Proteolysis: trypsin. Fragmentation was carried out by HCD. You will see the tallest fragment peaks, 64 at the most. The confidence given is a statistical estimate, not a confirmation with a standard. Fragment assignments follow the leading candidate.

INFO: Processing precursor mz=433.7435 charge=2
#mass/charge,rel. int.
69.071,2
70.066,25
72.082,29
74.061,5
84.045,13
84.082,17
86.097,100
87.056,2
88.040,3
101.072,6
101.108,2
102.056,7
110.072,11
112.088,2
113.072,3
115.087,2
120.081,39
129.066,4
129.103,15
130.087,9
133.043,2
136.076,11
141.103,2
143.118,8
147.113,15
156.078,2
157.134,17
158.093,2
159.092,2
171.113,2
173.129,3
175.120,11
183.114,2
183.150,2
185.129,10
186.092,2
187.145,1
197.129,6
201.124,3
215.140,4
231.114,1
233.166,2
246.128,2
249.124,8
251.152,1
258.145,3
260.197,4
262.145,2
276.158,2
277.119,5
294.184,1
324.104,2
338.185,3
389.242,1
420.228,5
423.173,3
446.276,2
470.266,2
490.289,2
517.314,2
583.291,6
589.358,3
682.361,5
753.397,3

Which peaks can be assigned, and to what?
147.113 = y1, 260.197 = y2, 420.228 = y3, 583.291 = y4, 682.361 = y5, 753.397 = y6, 185.129 = b2, 129.103 = y1-H2O, 130.087 = y1-NH3, 157.134 = a2, 143.118 = internal AV-CO, 171.113 = internal AV, 324.104 = internal YC(cam), 423.173 = internal VYC(cam), 72.082 = imm. V, 84.082 = imm. K-NH3, 86.097 = imm. L/I, 101.108 = imm. K, 133.043 = imm. C(cam), 136.076 = imm. Y

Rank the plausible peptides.
LAVYC(cam)LK 0.99

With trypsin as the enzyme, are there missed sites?
No missed cleavages.